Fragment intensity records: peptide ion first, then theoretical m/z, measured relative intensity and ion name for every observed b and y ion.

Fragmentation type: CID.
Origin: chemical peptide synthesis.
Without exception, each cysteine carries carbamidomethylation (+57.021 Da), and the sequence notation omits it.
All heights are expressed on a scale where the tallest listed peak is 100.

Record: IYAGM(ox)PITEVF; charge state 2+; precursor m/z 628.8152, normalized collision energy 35
<pre>
ion 265.155: 34 <y2>;
ion 277.155: 12 <b2>;
ion 348.192: 7 <b3>;
ion 394.197: 11 <y3>;
ion 405.213: 11 <b4>;
ion 495.245: 32 <y4>;
ion 552.249: 99 <b5>;
ion 608.329: 34 <y5>;
ion 649.301: 14 <b6>;
ion 705.382: 100 <y6>;
ion 762.385: 50 <b7>;
ion 852.417: 19 <y7>;
ion 863.433: 22 <b8>;
ion 909.439: 6 <y8>;
ion 980.476: 8 <y9>;
ion 992.476: 66 <b9>;
ion 1091.544: 100 <b10>;
ion 1143.539: 2 <y10>
</pre>

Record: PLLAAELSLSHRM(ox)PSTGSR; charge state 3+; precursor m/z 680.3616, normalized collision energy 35
<pre>
ion 211.144: 4 <b2>;
ion 254.130: 1 <y5(2+)>;
ion 262.151: 1 <y2>;
ion 319.172: 1 <y3>;
ion 324.228: 3 <b3>;
ion 376.174: 1 <y7(2+)>;
ion 395.265: 2 <b4>;
ion 420.220: 1 <y4>;
ion 454.224: 3 <y8(2+)>;
ion 466.302: 2 <b5>;
ion 507.252: 3 <y5>;
ion 522.754: 4 <y9(2+)>;
ion 566.270: 9 <y10(2+)>;
ion 566.822: 9 <b11(2+)>;
ion 595.345: 3 <b6>;
ion 604.305: 4 <y6>;
ion 622.812: 7 <y11(2+)>;
ion 644.872: 19 <b12(2+)>;
ion 666.328: 17 <y12(2+)>;
ion 708.429: 2 <b7>;
ion 718.390: 4 <b13(2+)>;
ion 722.870: 4 <y13(2+)>;
ion 751.340: 2 <y7>;
ion 787.391: 16 <y14(2+)>;
ion 795.461: 3 <b8>;
ion 810.432: 2 <b15(2+)>;
ion 860.956: 3 <b16(2+)>;
ion 889.467: 2 <b17(2+)>;
ion 907.441: 100 <y8>;
ion 932.983: 1 <b18(2+)>;
ion 971.512: 6 <y18(2+)>;
ion 995.577: 1 <b10>;
ion 1044.500: 1 <y9>;
ion 1131.532: 1 <y10>;
ion 1132.636: 1 <b11>;
ion 1244.616: 1 <y11>;
ion 1288.737: 1 <b12>;
ion 1435.773: 1 <b13>;
ion 1444.733: 1 <y13>
</pre>

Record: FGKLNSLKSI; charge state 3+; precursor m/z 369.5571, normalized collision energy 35
<pre>
ion 132.102: 3 <y1>;
ion 167.100: 1 <b3(2+)>;
ion 174.118: 1 <y3(2+)>;
ion 205.097: 3 <b2>;
ion 219.134: 4 <y2>;
ion 223.642: 1 <b4(2+)>;
ion 230.660: 1 <y4(2+)>;
ion 274.176: 3 <y5(2+)>;
ion 280.663: 2 <b5(2+)>;
ion 324.179: 3 <b6(2+)>;
ion 333.192: 2 <b3>;
ion 347.229: 10 <y3>;
ion 380.721: 1 <b7(2+)>;
ion 387.740: 1 <y7(2+)>;
ion 444.769: 6 <b8(2+)>;
ion 446.276: 2 <b4>;
ion 451.787: 10 <y8(2+)>;
ion 460.313: 7 <y4>;
ion 480.298: 100 <y9(2+)>;
ion 488.285: 9 <b9(2+)>;
ion 547.345: 7 <y5>;
ion 560.319: 2 <b5>;
ion 647.351: 2 <b6>;
ion 661.388: 1 <y6>;
ion 760.435: 3 <b7>;
ion 774.472: 1 <y7>;
ion 888.530: 1 <b8>
</pre>

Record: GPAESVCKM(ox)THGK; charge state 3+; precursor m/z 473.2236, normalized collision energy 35
<pre>
ion 147.113: 1 <y1>;
ion 155.081: 6 <b2>;
ion 171.100: 1 <y3(2+)>;
ion 204.134: 1 <y2>;
ion 221.624: 1 <y4(2+)>;
ion 226.119: 4 <b3>;
ion 295.142: 1 <y5(2+)>;
ion 341.193: 1 <y3>;
ion 355.161: 2 <b4>;
ion 359.189: 1 <y6(2+)>;
ion 439.205: 7 <y7(2+)>;
ion 442.193: 2 <b5>;
ion 442.241: 2 <y4>;
ion 488.715: 3 <b9(2+)>;
ion 488.739: 3 <y8(2+)>;
ion 532.255: 20 <y9(2+)>;
ion 539.239: 1 <b10(2+)>;
ion 541.262: 1 <b6>;
ion 589.276: 3 <y5>;
ion 596.776: 25 <y10(2+)>;
ion 607.768: 2 <b11(2+)>;
ion 632.295: 100 <y11(2+)>;
ion 636.279: 1 <b12(2+)>;
ion 680.821: 1 <y12(2+)>;
ion 701.292: 1 <b7>;
ion 717.371: 1 <y6>;
ion 829.387: 1 <b8>;
ion 877.402: 1 <y7>;
ion 976.423: 1 <b9>;
ion 976.470: 1 <y8>;
ion 1063.502: 1 <y9>;
ion 1077.470: 1 <b10>
</pre>

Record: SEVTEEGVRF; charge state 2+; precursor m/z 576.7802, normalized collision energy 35
<pre>
ion 166.086: 2 <y1>;
ion 217.082: 25 <b2>;
ion 304.164: 1 <y5(2+)>;
ion 316.150: 15 <b3>;
ion 322.187: 47 <y2>;
ion 368.685: 1 <y6(2+)>;
ion 417.198: 8 <b4>;
ion 419.209: 1 <y7(2+)>;
ion 421.256: 6 <y3>;
ion 468.743: 17 <y8(2+)>;
ion 478.277: 22 <y4>;
ion 494.241: 100 <b9(2+)>;
ion 533.264: 1 <y9(2+)>;
ion 546.241: 10 <b5>;
ion 607.320: 22 <y5>;
ion 675.283: 11 <b6>;
ion 732.305: 4 <b7>;
ion 736.362: 14 <y6>;
ion 831.373: 23 <b8>;
ion 837.410: 43 <y7>;
ion 936.479: 30 <y8>;
ion 987.474: 19 <b9>
</pre>

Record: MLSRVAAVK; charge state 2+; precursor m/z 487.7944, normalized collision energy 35
<pre>
ion 147.113: 13 <y1>;
ion 194.631: 1 <y4(2+)>;
ion 244.166: 1 <y5(2+)>;
ion 245.132: 4 <b2>;
ion 246.181: 9 <y2>;
ion 294.170: 1 <b5(2+)>;
ion 317.218: 8 <y3>;
ion 322.216: 1 <y6(2+)>;
ion 329.689: 1 <b6(2+)>;
ion 332.164: 1 <b3>;
ion 365.207: 3 <b7(2+)>;
ion 365.732: 5 <y7(2+)>;
ion 388.255: 4 <y4>;
ion 414.742: 2 <b8(2+)>;
ion 422.274: 5 <y8(2+)>;
ion 488.265: 1 <b4>;
ion 587.333: 4 <b5>;
ion 643.425: 2 <y6>;
ion 658.370: 15 <b6>;
ion 729.408: 55 <b7>;
ion 730.457: 40 <y7>;
ion 828.476: 100 <b8>;
ion 843.541: 5 <y8>
</pre>

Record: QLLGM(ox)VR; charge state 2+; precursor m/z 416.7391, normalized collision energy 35
<pre>
ion 175.119: 17 <y1>;
ion 239.626: 1 <y4(2+)>;
ion 242.150: 16 <b2>;
ion 274.187: 25 <y2>;
ion 296.168: 79 <y5(2+)>;
ion 352.710: 1 <y6(2+)>;
ion 355.234: 9 <b3>;
ion 412.255: 1 <b4>;
ion 421.223: 4 <y3>;
ion 478.244: 100 <y4>;
ion 559.291: 1 <b5>;
ion 591.328: 35 <y5>;
ion 658.359: 2 <b6>;
ion 704.412: 3 <y6>
</pre>

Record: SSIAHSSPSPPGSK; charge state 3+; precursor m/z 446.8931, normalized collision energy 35
<pre>
ion 147.113: 5 <y1>;
ion 175.071: 13 <b2>;
ion 234.145: 1 <y2>;
ion 243.140: 11 <y5(2+)>;
ion 248.629: 1 <b5(2+)>;
ion 288.155: 2 <b3>;
ion 291.166: 1 <y3>;
ion 292.145: 1 <b6(2+)>;
ion 335.182: 54 <y7(2+)>;
ion 335.661: 23 <b7(2+)>;
ion 359.193: 1 <b4>;
ion 378.698: 1 <y8(2+)>;
ion 384.188: 6 <b8(2+)>;
ion 388.219: 8 <y4>;
ion 422.214: 1 <y9(2+)>;
ion 427.704: 27 <b9(2+)>;
ion 476.230: 3 <b10(2+)>;
ion 485.272: 33 <y5>;
ion 490.743: 3 <y10(2+)>;
ion 496.251: 3 <b5>;
ion 524.757: 1 <b11(2+)>;
ion 526.262: 22 <y11(2+)>;
ion 553.267: 1 <b12(2+)>;
ion 572.304: 7 <y6>;
ion 582.804: 100 <y12(2+)>;
ion 583.283: 100 <b6>;
ion 596.783: 1 <b13(2+)>;
ion 626.320: 9 <y13(2+)>;
ion 669.357: 21 <y7>;
ion 670.315: 29 <b7>;
ion 756.389: 1 <y8>;
ion 767.368: 1 <b8>;
ion 843.421: 1 <y9>;
ion 854.400: 4 <b9>;
ion 951.453: 1 <b10>;
ion 980.480: 1 <y10>;
ion 1051.517: 1 <y11>
</pre>

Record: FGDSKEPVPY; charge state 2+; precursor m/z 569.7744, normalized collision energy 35
<pre>
ion 182.081: 1 <y1>;
ion 205.097: 1 <b2>;
ion 268.129: 1 <b5(2+)>;
ion 279.134: 67 <y2>;
ion 320.124: 1 <b3>;
ion 366.700: 1 <y6(2+)>;
ion 378.202: 1 <y3>;
ion 381.177: 1 <b7(2+)>;
ion 407.156: 1 <b4>;
ion 410.216: 1 <y7(2+)>;
ion 430.711: 1 <b8(2+)>;
ion 467.729: 1 <y8(2+)>;
ion 475.255: 1 <y4>;
ion 479.237: 6 <b9(2+)>;
ion 496.240: 1 <y9(2+)>;
ion 535.251: 1 <b5>;
ion 604.298: 1 <y5>;
ion 664.294: 3 <b6>;
ion 732.393: 1 <y6>;
ion 761.346: 1 <b7>;
ion 819.425: 2 <y7>;
ion 860.415: 100 <b8>;
ion 934.452: 2 <y8>;
ion 957.468: 1 <b9>;
ion 991.473: 1 <y9>
</pre>

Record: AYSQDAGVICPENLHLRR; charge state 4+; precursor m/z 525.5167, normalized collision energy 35
<pre>
ion 166.114: 1 <y2(2+)>;
ion 175.119: 1 <y1>;
ion 194.459: 1 <y4(3+)>;
ion 232.154: 1 <y5(3+)>;
ion 235.108: 5 <b2>;
ion 270.168: 1 <y6(3+)>;
ion 291.185: 1 <y4(2+)>;
ion 313.182: 1 <y7(3+)>;
ion 322.140: 1 <b3>;
ion 331.220: 1 <y2>;
ion 345.533: 6 <y8(3+)>;
ion 398.877: 20 <y9(3+)>;
ion 404.749: 1 <y6(2+)>;
ion 436.572: 75 <y10(3+)>;
ion 444.304: 10 <y3>;
ion 450.198: 2 <b4>;
ion 469.594: 8 <y11(3+)>;
ion 512.281: 8 <y13(3+)>;
ion 517.796: 88 <y8(2+)>;
ion 550.623: 3 <y14(3+)>;
ion 565.225: 7 <b5>;
ion 581.363: 1 <y4>;
ion 593.309: 4 <y15(3+)>;
ion 597.812: 94 <y9(2+)>;
ion 636.262: 4 <b6>;
ion 654.354: 100 <y10(2+)>;
ion 676.674: 7 <y17(3+)>;
ion 693.284: 20 <b7>;
ion 694.447: 10 <y5>;
ion 703.888: 11 <y11(2+)>;
ion 732.399: 23 <y12(2+)>;
ion 767.917: 1 <y13(2+)>;
ion 792.352: 24 <b8>;
ion 808.490: 8 <y6>;
ion 828.378: 1 <b15(2+)>;
ion 889.460: 1 <y15(2+)>;
ion 905.436: 5 <b9>;
ion 932.976: 1 <y16(2+)>;
ion 937.533: 1 <y7>;
ion 1034.585: 1 <y8>;
ion 1065.467: 1 <b10>
</pre>

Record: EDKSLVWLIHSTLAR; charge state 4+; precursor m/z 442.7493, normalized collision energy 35
<pre>
ion 175.119: 1 <y1>;
ion 180.124: 1 <y3(2+)>;
ion 187.090: 3 <b3(2+)>;
ion 230.606: 1 <b4(2+)>;
ion 230.648: 1 <y4(2+)>;
ion 245.077: 1 <b2>;
ion 246.156: 1 <y2>;
ion 266.492: 1 <y7(3+)>;
ion 274.164: 1 <y5(2+)>;
ion 287.148: 1 <b5(2+)>;
ion 304.187: 5 <y8(3+)>;
ion 336.682: 8 <b6(2+)>;
ion 342.693: 3 <y6(2+)>;
ion 359.240: 1 <y3>;
ion 366.214: 96 <y9(3+)>;
ion 373.172: 1 <b3>;
ion 399.235: 71 <y7(2+)>;
ion 399.236: 71 <y10(3+)>;
ion 407.892: 1 <b10(3+)>;
ion 429.721: 4 <b7(2+)>;
ion 436.903: 1 <b11(3+)>;
ion 436.931: 1 <y11(3+)>;
ion 455.777: 27 <y8(2+)>;
ion 460.204: 1 <b4>;
ion 460.288: 1 <y4>;
ion 465.942: 1 <y12(3+)>;
ion 470.586: 1 <b12(3+)>;
ion 486.263: 4 <b8(2+)>;
ion 508.640: 1 <y13(3+)>;
ion 542.805: 1 <b9(2+)>;
ion 547.320: 2 <y5>;
ion 548.817: 100 <y9(2+)>;
ion 573.288: 3 <b5>;
ion 598.351: 9 <y10(2+)>;
ion 611.335: 1 <b10(2+)>;
ion 672.356: 5 <b6>;
ion 684.379: 1 <y6>;
ion 698.409: 1 <y12(2+)>;
ion 705.375: 1 <b12(2+)>;
ion 761.917: 1 <b13(2+)>;
ion 797.435: 1 <b14(2+)>;
ion 797.463: 1 <y7>;
ion 858.436: 1 <b7>;
ion 910.547: 1 <y8>
</pre>

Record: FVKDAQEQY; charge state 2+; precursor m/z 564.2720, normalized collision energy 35
<pre>
ion 182.081: 25 <y1>;
ion 247.144: 41 <b2>;
ion 310.140: 20 <y2>;
ion 345.184: 1 <b6(2+)>;
ion 375.239: 20 <b3>;
ion 409.706: 17 <b7(2+)>;
ion 439.182: 19 <y3>;
ion 441.204: 1 <y7(2+)>;
ion 473.735: 100 <b8(2+)>;
ion 490.266: 8 <b4>;
ion 638.278: 4 <y5>;
ion 689.362: 59 <b6>;
ion 753.305: 40 <y6>;
ion 818.404: 58 <b7>;
ion 881.400: 93 <y7>;
ion 946.463: 63 <b8>;
ion 980.468: 2 <y8>
</pre>

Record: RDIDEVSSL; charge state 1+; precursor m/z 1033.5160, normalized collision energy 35
<pre>
ion 306.166: 1 <y3>;
ion 385.219: 6 <b3>;
ion 405.234: 1 <y4>;
ion 500.246: 100 <b4>;
ion 534.277: 1 <y5>;
ion 629.289: 25 <b5>;
ion 728.357: 9 <b6>;
ion 762.388: 1 <y7>;
ion 815.389: 7 <b7>;
ion 877.415: 1 <y8>;
ion 902.421: 13 <b8>
</pre>

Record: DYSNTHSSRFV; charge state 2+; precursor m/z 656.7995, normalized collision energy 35
<pre>
ion 265.155: 7 <y2>;
ion 279.098: 2 <b2>;
ion 298.164: 2 <y5(2+)>;
ion 366.130: 12 <b3>;
ion 366.693: 12 <y6(2+)>;
ion 421.256: 5 <y3>;
ion 446.675: 2 <b8(2+)>;
ion 474.238: 12 <y8(2+)>;
ion 480.173: 1 <b4>;
ion 508.288: 15 <y4>;
ion 517.754: 54 <y9(2+)>;
ion 524.726: 21 <b9(2+)>;
ion 581.220: 49 <b5>;
ion 595.320: 62 <y5>;
ion 598.260: 21 <b10(2+)>;
ion 599.286: 100 <y10(2+)>;
ion 718.279: 6 <b6>;
ion 732.379: 28 <y6>;
ion 805.311: 4 <b7>;
ion 833.426: 12 <y7>;
ion 947.469: 4 <y8>;
ion 1034.501: 8 <y9>;
ion 1048.444: 1 <b9>
</pre>